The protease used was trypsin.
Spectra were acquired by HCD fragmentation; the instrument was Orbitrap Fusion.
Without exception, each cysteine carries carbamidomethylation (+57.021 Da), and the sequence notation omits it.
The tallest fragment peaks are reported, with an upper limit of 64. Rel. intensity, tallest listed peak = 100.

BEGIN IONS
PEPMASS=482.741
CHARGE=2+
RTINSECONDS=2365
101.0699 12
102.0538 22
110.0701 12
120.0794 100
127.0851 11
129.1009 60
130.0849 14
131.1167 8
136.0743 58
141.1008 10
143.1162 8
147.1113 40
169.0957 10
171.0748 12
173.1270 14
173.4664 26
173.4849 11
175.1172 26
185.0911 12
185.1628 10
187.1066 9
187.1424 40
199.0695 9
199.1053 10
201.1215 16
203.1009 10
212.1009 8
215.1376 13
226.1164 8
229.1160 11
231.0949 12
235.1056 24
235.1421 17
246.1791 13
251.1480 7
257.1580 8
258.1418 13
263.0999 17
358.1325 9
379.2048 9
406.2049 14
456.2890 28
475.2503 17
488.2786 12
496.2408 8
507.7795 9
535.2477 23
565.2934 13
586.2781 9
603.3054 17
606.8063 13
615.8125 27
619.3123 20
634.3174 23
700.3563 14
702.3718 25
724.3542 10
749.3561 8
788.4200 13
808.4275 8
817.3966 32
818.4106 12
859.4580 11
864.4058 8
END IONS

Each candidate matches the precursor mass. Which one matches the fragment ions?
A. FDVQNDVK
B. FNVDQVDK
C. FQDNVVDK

Answer: A (FDVQNDVK). Matches among the b and y ions: 7 for A, 2 for B and 2 for C.

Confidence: 99%
Assigned peaks:
m/z 101.0699: imm(Q)
m/z 120.0794: imm(F)
m/z 129.1009: y1-H2O
m/z 130.0849: y1-NH3
m/z 147.1113: y1
m/z 235.1056: a2
m/z 246.1791: y2
m/z 263.0999: b2
m/z 358.1325: internal QND
m/z 475.2503: y4
m/z 586.2781: y5-NH3
m/z 603.3054: y5
m/z 702.3718: y6
m/z 817.3966: y7